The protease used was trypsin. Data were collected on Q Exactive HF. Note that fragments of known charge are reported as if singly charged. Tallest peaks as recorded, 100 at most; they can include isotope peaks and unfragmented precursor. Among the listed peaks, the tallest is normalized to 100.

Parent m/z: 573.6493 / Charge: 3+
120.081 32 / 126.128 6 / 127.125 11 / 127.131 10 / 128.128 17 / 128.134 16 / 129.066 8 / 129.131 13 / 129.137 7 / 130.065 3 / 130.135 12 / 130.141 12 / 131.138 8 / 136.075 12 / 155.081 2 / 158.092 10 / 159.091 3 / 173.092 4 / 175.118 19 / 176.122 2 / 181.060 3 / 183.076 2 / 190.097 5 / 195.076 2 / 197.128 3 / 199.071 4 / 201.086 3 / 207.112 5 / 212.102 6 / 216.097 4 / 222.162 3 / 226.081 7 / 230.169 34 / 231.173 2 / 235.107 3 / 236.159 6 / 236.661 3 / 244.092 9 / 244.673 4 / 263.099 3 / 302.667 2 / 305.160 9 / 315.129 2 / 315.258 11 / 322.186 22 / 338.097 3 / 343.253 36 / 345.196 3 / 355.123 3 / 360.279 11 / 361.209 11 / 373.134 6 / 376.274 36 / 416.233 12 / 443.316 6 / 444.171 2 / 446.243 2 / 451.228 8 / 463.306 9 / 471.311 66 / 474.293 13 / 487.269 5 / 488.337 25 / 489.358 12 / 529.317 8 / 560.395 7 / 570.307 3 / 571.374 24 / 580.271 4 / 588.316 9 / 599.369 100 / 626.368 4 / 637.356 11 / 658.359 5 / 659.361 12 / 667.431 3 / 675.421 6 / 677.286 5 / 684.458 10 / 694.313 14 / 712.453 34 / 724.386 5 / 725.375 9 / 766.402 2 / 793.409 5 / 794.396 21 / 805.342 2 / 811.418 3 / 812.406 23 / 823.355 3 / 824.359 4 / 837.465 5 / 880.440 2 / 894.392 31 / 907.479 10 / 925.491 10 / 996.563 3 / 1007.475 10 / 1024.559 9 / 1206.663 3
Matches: {"(+229.16)-LQQLIAENEEFR": 0.99}
Elemental formula: C73[13C]4H124N19[15N]O24 | Calculated mass: 1717.9202 Da | Error: +3.4 ppm | Intensity explained: 62% | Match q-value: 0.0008 | Observed mass: 1717.926 Da
Annotation: 599.369 [b3], 471.311 [b2], 343.253 [b1], 712.453 [b4], 230.169 [cleaved tag], 120.081 [imm. F], 894.392 [y7], 571.374 [a3], 322.186 [y2], 175.118 [y1], 128.128 [reporter], 128.134 [reporter], 694.313 [y5], 129.131 [reporter], 130.135 [reporter], 130.141 [reporter], 315.258 [a1], 127.125 [reporter], 127.131 [reporter], 1007.475 [y8], 684.458 [a4], 158.092 [y1-NH3], 244.092 [internal EN], 305.160 [y2-NH3], 131.138 [reporter], 451.228 [y3], 226.081 [internal EN-H2O], 129.137 [reporter], 443.316 [a2], 126.128 [reporter], 373.134 [internal ENE], 677.286 [y5-NH3], 580.271 [y4], 216.097 [internal EN-CO], 173.092 [internal AE-CO], 823.355 [y6], 201.086 [internal AE], 355.123 [internal ENE-H2O], 805.342 [y6-H2O], 444.171 [internal AENE], 183.076 [internal AE-H2O], 231.173 [cleaved tag M+1], 176.122 [y1 M+1], 315.129 [internal AEN]